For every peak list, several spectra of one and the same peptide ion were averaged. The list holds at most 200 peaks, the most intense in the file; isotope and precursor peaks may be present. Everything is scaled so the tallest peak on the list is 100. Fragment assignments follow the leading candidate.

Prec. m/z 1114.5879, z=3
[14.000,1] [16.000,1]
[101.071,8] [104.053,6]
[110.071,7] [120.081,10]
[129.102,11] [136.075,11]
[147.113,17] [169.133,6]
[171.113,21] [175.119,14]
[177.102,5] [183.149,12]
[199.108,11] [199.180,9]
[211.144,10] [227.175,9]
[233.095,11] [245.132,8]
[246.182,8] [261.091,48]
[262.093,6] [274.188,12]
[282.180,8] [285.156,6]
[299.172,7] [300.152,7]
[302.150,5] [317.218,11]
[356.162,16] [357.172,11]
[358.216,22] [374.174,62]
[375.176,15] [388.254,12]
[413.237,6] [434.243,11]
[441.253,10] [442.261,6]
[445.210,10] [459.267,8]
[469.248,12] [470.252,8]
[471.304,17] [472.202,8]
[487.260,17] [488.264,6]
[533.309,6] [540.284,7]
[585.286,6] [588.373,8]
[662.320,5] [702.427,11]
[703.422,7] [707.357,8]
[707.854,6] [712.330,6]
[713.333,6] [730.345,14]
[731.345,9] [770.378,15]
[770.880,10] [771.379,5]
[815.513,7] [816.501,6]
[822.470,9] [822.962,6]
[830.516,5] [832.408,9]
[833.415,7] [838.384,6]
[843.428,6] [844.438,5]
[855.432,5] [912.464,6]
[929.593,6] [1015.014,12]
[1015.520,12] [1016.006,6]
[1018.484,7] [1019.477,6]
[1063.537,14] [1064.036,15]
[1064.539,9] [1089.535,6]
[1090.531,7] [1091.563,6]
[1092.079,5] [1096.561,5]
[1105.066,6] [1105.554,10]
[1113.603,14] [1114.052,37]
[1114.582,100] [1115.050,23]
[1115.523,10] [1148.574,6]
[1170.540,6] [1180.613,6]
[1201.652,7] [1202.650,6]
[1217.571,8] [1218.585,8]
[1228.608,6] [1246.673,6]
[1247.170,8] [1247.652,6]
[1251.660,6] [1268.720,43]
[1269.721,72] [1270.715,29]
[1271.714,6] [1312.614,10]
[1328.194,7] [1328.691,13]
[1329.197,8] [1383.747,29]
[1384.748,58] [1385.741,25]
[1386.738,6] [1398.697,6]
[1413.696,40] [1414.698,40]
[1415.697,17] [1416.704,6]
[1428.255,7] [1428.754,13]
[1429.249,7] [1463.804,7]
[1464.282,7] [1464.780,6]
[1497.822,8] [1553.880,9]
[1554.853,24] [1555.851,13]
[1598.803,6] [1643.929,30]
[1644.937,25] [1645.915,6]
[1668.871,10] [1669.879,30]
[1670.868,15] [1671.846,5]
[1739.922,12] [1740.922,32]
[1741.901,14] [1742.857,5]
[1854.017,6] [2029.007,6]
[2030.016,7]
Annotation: 1114.582: prec+++; 1384.748: y24++; 1643.929: y15; 1383.747: y13-H2O; 1644.937: y15 isotope; 487.260: b5; 147.113: y1; 1328.691: y23++ isotope; 1428.754: y25++ isotope; 469.248: b5-H2O; 357.172: int(LDQ); 136.075: immonium Y; 434.243: y4; 129.102: y1-H2O; 120.081: immonium F; 832.408: b8-H2O; 822.470: y15++; 282.180: int(PLA); 459.267: a5; 470.252: b5-H2O isotope; 1497.822: y14-NH3; 101.071: immonium Q; 246.182: y2; 1247.170: y22++ isotope; 1329.197: y23++ 2nd isotope; 1217.571: b11; 1218.585: b11 isotope; 1328.194: y23++; 1201.652: y11; 1428.255: y25++; 1463.804: y26++; 1429.249: y25++ 2nd isotope; 1464.282: y26++ isotope; 833.415: b8-H2O isotope; 1464.780: y26++ 2nd isotope; 1091.563: y20++; 104.053: immonium M; 1202.650: y11 isotope; 1645.915: y15 2nd isotope; 1247.652: b22-H2O++; 1246.673: y22++; 822.962: y15++ isotope; 488.264: b5 isotope; 533.309: y5; 1854.017: y17-H2O; 830.516: y8; 1092.079: y20++ isotope
Assignment: GF[+0.9840]PLASLYYFGRPVEELSLDQQALLVGMVK [90%]
Mods: deamidation on F2 | Chemical formula: C156H241N35O44S | Calculated mass: 3340.7417 Da | Explained intensity: 31% | Bonds covered: 14 of 29 | Source protein: Penicillin-binding protein 1B (mrcB, P02919) | Residues: 326-355 | Species: Escherichia coli

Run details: Sample species: Escherichia coli. MS2 fragmentation method: HCD.